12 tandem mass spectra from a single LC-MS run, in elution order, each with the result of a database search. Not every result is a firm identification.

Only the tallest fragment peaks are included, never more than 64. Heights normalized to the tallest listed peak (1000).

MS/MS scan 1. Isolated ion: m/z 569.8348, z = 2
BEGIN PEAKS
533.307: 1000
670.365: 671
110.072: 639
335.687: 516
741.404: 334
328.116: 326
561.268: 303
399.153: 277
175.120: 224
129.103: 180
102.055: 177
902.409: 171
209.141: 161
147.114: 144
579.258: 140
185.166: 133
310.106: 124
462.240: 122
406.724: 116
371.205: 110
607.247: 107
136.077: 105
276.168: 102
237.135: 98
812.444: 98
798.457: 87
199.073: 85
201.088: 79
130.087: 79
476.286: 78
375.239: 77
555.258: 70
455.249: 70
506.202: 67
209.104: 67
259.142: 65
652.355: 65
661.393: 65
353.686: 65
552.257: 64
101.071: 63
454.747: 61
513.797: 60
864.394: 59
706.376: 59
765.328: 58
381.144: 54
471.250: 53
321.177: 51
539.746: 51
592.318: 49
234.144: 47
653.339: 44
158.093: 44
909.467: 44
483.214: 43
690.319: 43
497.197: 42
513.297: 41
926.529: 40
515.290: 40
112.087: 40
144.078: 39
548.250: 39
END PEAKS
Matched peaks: 147.114: y(1) +K, 234.144: y(2) +S, 321.177: y(3) +S, 661.393: y(6) +NIL, 798.457: y(7) +H, 926.529: y(8) +Q, 513.297: y(9)^2 +V, 592.318: b(5), 129.103: y(1)-18, 130.087: y(1)-17, 909.467: y(8)-17, 454.747: y(8)-18^2, 455.249: y(8)-17^2, 185.166: a(2), 101.071: imm. Q, 110.072: imm. H
Best match: LVQHNILSSK
How sure: 99%
Precursor mass error: +3.9 ppm; Bonds covered: 8 of 9

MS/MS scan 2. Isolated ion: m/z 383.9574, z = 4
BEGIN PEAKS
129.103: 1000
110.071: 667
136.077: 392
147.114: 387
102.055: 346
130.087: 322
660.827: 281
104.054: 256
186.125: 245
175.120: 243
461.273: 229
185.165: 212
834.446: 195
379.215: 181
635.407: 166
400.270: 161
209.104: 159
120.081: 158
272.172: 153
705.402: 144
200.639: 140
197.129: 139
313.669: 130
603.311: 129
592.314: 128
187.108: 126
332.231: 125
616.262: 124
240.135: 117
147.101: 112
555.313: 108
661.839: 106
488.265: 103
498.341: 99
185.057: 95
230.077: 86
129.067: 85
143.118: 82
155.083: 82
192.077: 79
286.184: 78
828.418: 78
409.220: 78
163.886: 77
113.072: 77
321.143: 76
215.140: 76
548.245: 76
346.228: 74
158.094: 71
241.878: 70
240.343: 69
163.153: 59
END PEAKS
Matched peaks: 147.114: y(1) +K, 332.231: y(3) +GK, 461.273: y(4) +E, 592.314: y(5) +M, 705.402: y(6) +L, 834.446: y(7) +E, 603.311: y(10)^2 +NEK, 660.827: y(11)^2 +D, 828.418: b(7), 129.103: y(1)-18, 130.087: y(1)-17, 185.165: a(2), 102.055: imm. E, 104.054: imm. M
Best match: IVDNEKELMEGKK
How sure: 99%
Precursor mass error: +5.8 ppm; Bonds covered: 8 of 12

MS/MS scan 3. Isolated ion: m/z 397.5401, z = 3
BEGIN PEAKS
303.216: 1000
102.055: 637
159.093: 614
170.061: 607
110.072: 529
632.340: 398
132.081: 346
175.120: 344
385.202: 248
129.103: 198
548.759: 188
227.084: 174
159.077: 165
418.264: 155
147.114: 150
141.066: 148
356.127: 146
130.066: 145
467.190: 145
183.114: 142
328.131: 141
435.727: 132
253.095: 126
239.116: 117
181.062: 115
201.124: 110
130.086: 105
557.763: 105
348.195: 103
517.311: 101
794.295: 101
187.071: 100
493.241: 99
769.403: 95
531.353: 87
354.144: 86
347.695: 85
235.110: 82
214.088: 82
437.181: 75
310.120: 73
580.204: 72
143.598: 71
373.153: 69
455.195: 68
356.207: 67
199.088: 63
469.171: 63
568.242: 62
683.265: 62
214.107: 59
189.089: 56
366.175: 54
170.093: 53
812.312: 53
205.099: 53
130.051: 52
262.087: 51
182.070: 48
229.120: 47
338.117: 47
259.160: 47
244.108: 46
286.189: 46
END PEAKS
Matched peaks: 147.114: y(1) +K, 303.216: y(2) +R, 129.103: y(1)-18, 130.086: y(1)-17, 286.189: y(2)-17, 143.598: y(2)-17^2, 102.055: imm. E
Best match: NDILDTESRK
How sure: 60%
Next best: none of these (confidence 40%)

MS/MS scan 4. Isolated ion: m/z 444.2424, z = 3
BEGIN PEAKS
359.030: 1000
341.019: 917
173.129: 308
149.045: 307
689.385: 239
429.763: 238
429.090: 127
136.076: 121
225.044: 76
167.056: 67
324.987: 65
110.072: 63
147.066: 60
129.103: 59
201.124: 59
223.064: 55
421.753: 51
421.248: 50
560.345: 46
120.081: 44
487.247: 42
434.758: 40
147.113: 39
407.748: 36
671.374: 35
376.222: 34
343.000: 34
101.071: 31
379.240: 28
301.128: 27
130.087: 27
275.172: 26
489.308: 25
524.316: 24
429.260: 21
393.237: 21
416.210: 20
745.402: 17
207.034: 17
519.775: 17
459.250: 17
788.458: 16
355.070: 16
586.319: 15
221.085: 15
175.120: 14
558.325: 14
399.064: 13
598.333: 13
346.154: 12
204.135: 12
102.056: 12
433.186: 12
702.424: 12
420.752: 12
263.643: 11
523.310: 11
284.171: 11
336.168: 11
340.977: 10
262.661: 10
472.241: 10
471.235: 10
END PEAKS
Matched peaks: 147.113: y(1) +K, 284.171: y(2) +H, 598.333: y(5) +TNV, 745.402: y(6) +F, 416.210: b(3) +RMQ, 487.247: b(4) +A, 586.319: b(5) +V, 129.103: y(1)-18, 130.087: y(1)-17, 459.250: a(4), 101.071: imm. Q, 110.072: imm. H, 120.081: imm. F
Best match: RMQAVFTNVHK
How sure: 90%
Precursor mass error: +5.8 ppm; Bonds covered: 6 of 10

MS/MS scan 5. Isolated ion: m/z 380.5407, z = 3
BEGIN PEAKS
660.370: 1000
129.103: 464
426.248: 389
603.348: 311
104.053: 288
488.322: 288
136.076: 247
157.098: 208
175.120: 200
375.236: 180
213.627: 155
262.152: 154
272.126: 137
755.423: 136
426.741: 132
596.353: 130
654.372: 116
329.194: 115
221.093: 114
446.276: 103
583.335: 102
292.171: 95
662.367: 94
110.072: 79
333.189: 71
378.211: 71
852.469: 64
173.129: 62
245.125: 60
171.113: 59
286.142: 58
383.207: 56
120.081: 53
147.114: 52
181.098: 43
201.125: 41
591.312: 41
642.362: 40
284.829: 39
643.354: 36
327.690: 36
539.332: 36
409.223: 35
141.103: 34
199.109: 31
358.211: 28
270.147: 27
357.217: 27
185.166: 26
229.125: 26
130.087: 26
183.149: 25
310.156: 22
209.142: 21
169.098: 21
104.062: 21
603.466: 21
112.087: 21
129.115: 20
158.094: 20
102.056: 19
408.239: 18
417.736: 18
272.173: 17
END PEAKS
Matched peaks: 175.120: y(1) +R, 333.189: y(3) +SA, 446.276: y(4) +L, 583.335: y(5) +H, 292.171: y(5)^2, 654.372: y(6) +A, 327.690: y(6)^2, 755.423: y(7) +T, 378.211: y(7)^2, 852.469: y(8) +P, 426.741: y(8)^2, 284.829: y(8)^3, 157.098: b(2) +GV, 158.094: y(1)-17, 417.736: y(8)-18^2, 129.103: a(2), 270.147: internal PTA, 409.223: internal AHLS, 104.053: imm. M, 110.072: imm. H, 112.087: imm. R-17, 129.115: imm. R
Best match: GVMPTAHLSAR
How sure: 95%
Precursor mass error: +7.5 ppm; Bonds covered: 8 of 10
Apparently also in the isolation window: VGDLISR/2 at m/z 380.22, with 262.152: y(2), 272.126: b(3), 375.236: y(3), 488.322: y(4), 603.348: y(5), 660.370: y(6)

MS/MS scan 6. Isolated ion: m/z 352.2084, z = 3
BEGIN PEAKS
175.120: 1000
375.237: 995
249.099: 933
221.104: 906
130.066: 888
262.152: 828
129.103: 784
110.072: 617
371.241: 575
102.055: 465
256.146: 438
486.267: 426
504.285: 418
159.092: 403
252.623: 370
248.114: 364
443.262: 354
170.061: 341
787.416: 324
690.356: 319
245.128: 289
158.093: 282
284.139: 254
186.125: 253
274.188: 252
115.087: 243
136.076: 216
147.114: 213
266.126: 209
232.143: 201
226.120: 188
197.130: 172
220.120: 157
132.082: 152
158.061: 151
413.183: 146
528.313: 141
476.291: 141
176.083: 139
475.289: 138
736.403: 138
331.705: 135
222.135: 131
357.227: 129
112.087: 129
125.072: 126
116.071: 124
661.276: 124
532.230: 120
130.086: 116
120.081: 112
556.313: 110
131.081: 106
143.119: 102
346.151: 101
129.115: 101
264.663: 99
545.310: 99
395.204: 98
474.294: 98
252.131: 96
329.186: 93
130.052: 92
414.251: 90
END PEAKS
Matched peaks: 147.114: y(1) +K, 443.262: y(4) +PQA, 222.135: y(4)^2, 158.093: b(2)^2 +WK, 414.251: b(3) +V, 129.103: y(1)-18, 130.086: y(1)-17, 329.186: y(3)-17, 159.092: imm. W
Best match: WKVPTPQAK
How sure: 90%
Precursor mass error: +5.9 ppm; Bonds covered: 4 of 8

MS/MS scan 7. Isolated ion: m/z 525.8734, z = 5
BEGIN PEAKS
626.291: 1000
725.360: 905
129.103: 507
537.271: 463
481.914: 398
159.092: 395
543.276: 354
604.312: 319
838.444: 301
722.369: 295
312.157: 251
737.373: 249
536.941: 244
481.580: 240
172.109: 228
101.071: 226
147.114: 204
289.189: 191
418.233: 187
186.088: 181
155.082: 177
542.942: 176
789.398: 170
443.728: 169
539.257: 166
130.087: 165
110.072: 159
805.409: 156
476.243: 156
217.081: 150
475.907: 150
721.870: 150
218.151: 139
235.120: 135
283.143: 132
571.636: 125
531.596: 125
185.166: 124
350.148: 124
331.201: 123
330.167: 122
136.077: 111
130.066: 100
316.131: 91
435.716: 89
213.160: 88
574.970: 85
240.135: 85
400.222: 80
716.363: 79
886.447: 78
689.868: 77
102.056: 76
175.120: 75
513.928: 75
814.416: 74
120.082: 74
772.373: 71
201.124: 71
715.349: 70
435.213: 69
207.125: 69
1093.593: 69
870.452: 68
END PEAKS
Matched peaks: 147.114: y(1) +K, 218.151: y(2) +A, 289.189: y(3) +A, 418.233: y(4) +E, 604.312: y(5) +W, 789.398: y(7) +GQ, 886.447: y(8) +P, 443.728: y(8)^2, 1093.593: b(9), 721.870: b(12)^2 +PHD, 481.580: b(12)^3, 513.928: b(13)^3 +P, 542.942: b(14)^3 +S, 870.452: b(15)^2 +L, 129.103: y(1)-18, 130.087: y(1)-17, 201.124: y(2)-17, 400.222: y(4)-18, 715.349: y(6)-17, 772.373: y(7)-17, 435.213: y(8)-17^2, 240.135: b(2)-18, 805.409: b(14)-17^2, 283.143: internal PGQ, 350.148: internal PHD, 101.071: imm. Q, 102.056: imm. E, 110.072: imm. H, 159.092: imm. W, 481.914: b(12)^3 13C
Best match: KEKPM(ox)LHNVPHDPSLPGQWEAAK
How sure: 99%
Precursor mass error: +5.2 ppm; Bonds covered: 11 of 22

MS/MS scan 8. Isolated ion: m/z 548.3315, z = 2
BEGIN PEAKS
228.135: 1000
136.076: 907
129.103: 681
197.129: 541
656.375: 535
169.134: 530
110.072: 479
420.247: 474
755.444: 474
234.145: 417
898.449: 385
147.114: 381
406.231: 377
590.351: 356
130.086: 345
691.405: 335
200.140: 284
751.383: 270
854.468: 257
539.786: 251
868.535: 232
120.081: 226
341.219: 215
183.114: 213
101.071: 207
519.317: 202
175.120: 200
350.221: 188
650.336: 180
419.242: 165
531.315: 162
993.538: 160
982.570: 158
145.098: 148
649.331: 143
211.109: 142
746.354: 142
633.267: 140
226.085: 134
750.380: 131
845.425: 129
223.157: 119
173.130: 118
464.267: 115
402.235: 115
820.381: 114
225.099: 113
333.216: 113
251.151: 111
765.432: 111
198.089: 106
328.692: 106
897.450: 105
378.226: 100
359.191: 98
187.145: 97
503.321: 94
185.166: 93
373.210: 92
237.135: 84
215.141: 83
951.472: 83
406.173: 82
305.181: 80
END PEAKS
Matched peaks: 147.114: y(1) +K, 305.181: y(3) +GT, 406.231: y(4) +T, 519.317: y(5) +I, 656.375: y(6) +H, 328.692: y(6)^2, 755.444: y(7) +V, 378.226: y(7)^2, 868.535: y(8) +I, 982.570: y(9) +N, 228.135: b(2) +LN, 341.219: b(3) +I, 129.103: y(1)-18, 130.086: y(1)-17, 211.109: b(2)-17, 200.140: a(2), 350.221: internal IVH, 373.210: internal ITGT, 464.267: internal NIVH, 110.072: imm. H
Best match: LNIVHITGTK
How sure: 99%
Precursor mass error: +3.3 ppm; Bonds covered: 8 of 9

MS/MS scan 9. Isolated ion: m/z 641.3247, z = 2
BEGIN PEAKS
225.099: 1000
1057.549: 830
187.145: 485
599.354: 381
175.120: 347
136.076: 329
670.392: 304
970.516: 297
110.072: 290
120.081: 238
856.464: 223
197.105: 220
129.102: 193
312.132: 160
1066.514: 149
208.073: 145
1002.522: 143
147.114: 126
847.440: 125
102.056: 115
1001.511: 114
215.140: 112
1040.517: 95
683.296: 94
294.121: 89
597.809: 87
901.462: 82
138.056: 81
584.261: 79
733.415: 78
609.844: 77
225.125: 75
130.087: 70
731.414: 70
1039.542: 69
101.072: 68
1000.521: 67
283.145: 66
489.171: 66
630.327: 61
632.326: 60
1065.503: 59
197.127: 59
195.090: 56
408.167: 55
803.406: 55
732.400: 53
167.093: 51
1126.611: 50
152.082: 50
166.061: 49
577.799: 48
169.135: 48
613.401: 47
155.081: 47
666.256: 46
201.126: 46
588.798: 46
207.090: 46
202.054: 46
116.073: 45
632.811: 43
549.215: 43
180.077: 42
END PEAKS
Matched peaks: 175.120: y(1) +R, 599.354: y(5), 670.392: y(6) +A, 970.516: y(8) +NW, 1057.549: y(9) +S, 597.809: y(10)^2 +H, 225.099: b(2) +SH, 312.132: b(3) +S, 683.296: b(6) +NWA, 1039.542: y(9)-18, 1040.517: y(9)-17, 588.798: y(10)-18^2, 207.090: b(2)-18, 294.121: b(3)-18, 408.167: b(4)-18, 197.105: a(2), 632.811: prec-17^2, 110.072: imm. H
Best match: SHSNWAPVIDR
How sure: 99%
Precursor mass error: +6.8 ppm; Bonds covered: 6 of 10

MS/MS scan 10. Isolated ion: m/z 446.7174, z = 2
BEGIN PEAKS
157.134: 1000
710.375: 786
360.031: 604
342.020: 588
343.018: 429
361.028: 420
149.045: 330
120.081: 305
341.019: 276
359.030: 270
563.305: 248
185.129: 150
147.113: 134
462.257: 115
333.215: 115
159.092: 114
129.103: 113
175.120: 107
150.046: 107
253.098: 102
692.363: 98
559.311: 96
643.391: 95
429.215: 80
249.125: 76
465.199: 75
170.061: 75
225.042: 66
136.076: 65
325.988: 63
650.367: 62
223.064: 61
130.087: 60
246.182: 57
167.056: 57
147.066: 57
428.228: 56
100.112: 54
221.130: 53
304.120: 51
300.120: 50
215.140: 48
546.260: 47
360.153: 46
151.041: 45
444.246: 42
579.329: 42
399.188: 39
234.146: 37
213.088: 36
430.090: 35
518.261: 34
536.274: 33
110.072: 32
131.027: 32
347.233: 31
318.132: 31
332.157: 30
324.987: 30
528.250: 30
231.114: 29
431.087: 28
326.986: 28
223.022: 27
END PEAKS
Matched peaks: 147.113: y(1) +K, 234.146: y(2) +S, 347.233: y(3) +L, 462.257: y(4) +D, 559.311: y(5) +P, 129.103: y(1)-18, 130.087: y(1)-17, 444.246: y(4)-18, 159.092: imm. W
Best match: WM(ox)PDLSK
How sure: 90%
Precursor mass error: +4.7 ppm; Bonds covered: 5 of 6

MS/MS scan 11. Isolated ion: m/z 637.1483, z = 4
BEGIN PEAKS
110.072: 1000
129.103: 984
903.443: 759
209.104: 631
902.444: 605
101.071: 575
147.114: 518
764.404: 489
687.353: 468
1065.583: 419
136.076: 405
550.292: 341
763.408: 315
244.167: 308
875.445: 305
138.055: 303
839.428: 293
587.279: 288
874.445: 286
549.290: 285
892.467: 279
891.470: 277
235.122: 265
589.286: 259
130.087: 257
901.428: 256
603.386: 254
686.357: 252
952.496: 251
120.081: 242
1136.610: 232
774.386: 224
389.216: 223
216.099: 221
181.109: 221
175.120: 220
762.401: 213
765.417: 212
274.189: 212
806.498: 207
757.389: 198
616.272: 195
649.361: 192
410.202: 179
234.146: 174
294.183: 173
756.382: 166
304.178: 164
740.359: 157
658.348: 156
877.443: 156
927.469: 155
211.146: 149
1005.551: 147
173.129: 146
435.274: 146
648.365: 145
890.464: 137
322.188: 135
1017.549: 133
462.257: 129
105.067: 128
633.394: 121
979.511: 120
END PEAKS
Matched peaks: 147.114: y(1) +K, 294.183: y(2) +F, 603.386: y(5) +PIV, 806.498: y(22)^3, 129.103: y(1)-18, 130.087: y(1)-17, 105.067: b(2)-17^2, 101.071: imm. Q, 120.081: imm. F
Best match: KPLIRPTIGKDPVSLAQKPIVFK
How sure: 60%
Next best: none of these (confidence 40%)
Apparently also in the isolation window: HALIVYDDLSK/2 at m/z 637.34, with 209.104: b(2), 234.146: y(2), 322.188: b(3), 435.274: b(4), 462.257: y(4), 952.496: y(8), 1065.583: y(9)

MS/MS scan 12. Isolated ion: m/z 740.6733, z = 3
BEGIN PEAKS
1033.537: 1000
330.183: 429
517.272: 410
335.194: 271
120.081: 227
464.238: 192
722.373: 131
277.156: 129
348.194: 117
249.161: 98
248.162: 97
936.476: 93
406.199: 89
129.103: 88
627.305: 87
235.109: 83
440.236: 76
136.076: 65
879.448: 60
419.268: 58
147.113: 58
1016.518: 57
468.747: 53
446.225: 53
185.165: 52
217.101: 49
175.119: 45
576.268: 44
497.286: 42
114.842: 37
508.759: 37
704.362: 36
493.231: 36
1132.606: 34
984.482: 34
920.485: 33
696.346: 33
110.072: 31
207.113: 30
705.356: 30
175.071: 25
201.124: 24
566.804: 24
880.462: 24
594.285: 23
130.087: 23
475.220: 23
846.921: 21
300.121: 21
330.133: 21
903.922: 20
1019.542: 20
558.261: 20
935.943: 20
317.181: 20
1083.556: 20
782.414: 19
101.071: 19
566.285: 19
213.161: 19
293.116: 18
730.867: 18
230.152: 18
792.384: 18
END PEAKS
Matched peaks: 175.119: y(1) +R, 984.482: y(7), 1083.556: y(8) +V, 935.943: y(15)^2, 792.384: y(6)-64, 920.485: y(7)-64, 175.071: a(2), 120.081: imm. F, 136.076: imm. Y
Best match: DSFNGSDWEVVKEEM(ox)IYR
How sure: 60%
Next best: none of these (confidence 40%)

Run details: Organism(s): Saccharomyces cerevisiae. The sample: material: mitochondria; genotype: fmp40 deletion; method: Orbitrap Exploris 480, DDA positive mode. The digest was prepared with trypsin. Fragmentation was carried out by HCD.